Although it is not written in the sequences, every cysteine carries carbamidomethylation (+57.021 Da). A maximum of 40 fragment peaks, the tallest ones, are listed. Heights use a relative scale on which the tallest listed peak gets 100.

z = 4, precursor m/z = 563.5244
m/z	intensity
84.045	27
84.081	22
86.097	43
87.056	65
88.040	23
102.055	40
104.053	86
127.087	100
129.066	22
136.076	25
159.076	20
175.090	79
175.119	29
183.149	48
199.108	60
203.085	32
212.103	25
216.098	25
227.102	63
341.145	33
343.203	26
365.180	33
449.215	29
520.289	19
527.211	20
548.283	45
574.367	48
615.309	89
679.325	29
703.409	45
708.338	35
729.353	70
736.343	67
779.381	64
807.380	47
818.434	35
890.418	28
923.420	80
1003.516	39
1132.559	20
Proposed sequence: YREVMGATNPENADEGTIRK [firm]
Formula: C93H151N29O34S; Share of listed intensity explained: 71%; Backbone bonds with an ion: 11 of 19; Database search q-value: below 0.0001; Protein: Nucleoside diphosphate kinase (ndk, B8GW43); Precursor neutral mass: 2250.068 Da; Stretches of unproven order: Y1-E3, T8-N9, N12-A13, G16-K20
Interpreted peaks:
- 574.37: y5
- 703.41: y6 +E
- 818.43: y7 +D
- 1003.52: y9 +NA
- 1132.56: y10 +E
- 615.31: y11^2 +P
- 449.22: b3 +YRE
- 548.28: b4 +V
- 679.33: b5 +M
- 736.34: b6 +G
- 807.38: b7 +A
- 343.20: y6-18^2
- 890.42: b8-18
- 520.29: a4
- 779.38: a7
- 129.07: internal-GA
- 159.08: internal-GT
- 199.11: internal-PE-28
- 212.10: internal-NP
- 216.10: internal-TN
- 227.10: internal-PE
- 341.15: internal-NPE
- 527.21: internal-PENAD
- 84.05: imm E-18
- 84.08: imm K-17
- 86.10: imm L/I
- 87.06: imm N
- 88.04: imm D
- 102.06: imm E
- 104.05: imm M
- 136.08: imm Y

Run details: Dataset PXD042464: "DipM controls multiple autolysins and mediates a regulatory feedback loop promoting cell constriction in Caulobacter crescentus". The sample was taken from Caulobacter vibrioides. Sample details: strain: NA1000 derivative; material: cells; extract: anti-FLAG co-immunoprecipitation after formaldehyde crosslinking. Protease used: trypsin. Note that the data were acquired on Q Exactive Plus with HCD fragmentation.